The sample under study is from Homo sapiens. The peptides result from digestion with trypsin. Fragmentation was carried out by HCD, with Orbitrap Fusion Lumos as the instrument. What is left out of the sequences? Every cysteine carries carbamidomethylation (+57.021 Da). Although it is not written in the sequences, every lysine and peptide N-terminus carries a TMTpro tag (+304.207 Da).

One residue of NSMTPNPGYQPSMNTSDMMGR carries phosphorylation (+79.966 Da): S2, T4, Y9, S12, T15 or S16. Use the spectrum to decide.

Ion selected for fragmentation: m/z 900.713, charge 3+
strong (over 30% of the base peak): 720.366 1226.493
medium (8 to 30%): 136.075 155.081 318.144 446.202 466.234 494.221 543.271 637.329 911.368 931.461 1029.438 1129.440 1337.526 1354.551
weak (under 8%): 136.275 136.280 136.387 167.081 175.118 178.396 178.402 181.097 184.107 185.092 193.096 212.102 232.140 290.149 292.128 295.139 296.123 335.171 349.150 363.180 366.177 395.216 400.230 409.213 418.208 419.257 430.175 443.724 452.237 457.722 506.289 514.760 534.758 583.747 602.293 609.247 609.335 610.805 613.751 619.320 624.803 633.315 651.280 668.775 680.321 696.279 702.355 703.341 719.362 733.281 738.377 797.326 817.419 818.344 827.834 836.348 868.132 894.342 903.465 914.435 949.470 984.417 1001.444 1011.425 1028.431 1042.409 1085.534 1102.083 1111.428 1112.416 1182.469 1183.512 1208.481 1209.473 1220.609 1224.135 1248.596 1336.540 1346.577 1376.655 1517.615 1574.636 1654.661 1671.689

b2 at 506.289 and b3 at 637.329 can be matched with the modification on T4, but not with it on S2. Modification at T4 explains y15^2+ at 836.348, b6 at 1029.438 and y13 at 1517.615; modification at Y9 does not. It is T4, and not S12, that fits b6 at 1029.438, y10 at 1129.440 and y11 at 1226.493. The modified residue is T4: NSMT(+79.97)PNPGYQPSMNTSDMMGR.

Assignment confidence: 99%
Marked peaks: y11 1226.493 | b4-H3PO4 720.366 | b6-H3PO4 931.461 | b6 1029.438 | internal PGYQ 446.202 | y4 494.221 | y10 1129.440 | y8 911.368 | b3 637.329 | y12 1354.551 | internal PG 155.081 | internal PGY 318.144 | y12-NH3 1337.526 | immonium Y 136.075 | y7 797.326 | y9 1042.409 | internal PN 212.102 | b2 506.289 | b1 419.257 | y13 1517.615 | y12-H2O^2+ 668.775 | y11-NH3 1209.473 | y6 696.279 | y15^2+ 836.348 | y11-H2O 1208.481 | y11^2+ 613.751 | y15 1671.689 | y14 1574.636 | y2 232.140 | internal GYQ 349.150 | y8-NH3 894.342 | y5 609.247 | internal YQ 292.128 | a3 609.335 | a6 1001.444 | internal PS-H2O 167.081 | y3 363.180 | b9-H3PO4 1248.596 | y12-H2O 1336.540 | internal PS 185.092 | y1 175.118 | b8-H3PO4 1085.534 | b5-H3PO4 817.419 | b10-H3PO4 1376.655 | internal PN-CO 184.107 | b4 818.344 | b6-H2O 1011.425 | y15-NH3^2+ 827.834 | internal PSMN 430.175 | y5-H2O^2+ 296.123 | b8 1183.512 | b9 1346.577 | y15-NH3 1654.661 | b3-H2O 619.320 | y10-NH3 1112.416 | y10-H2O 1111.428 | internal PNPG 366.177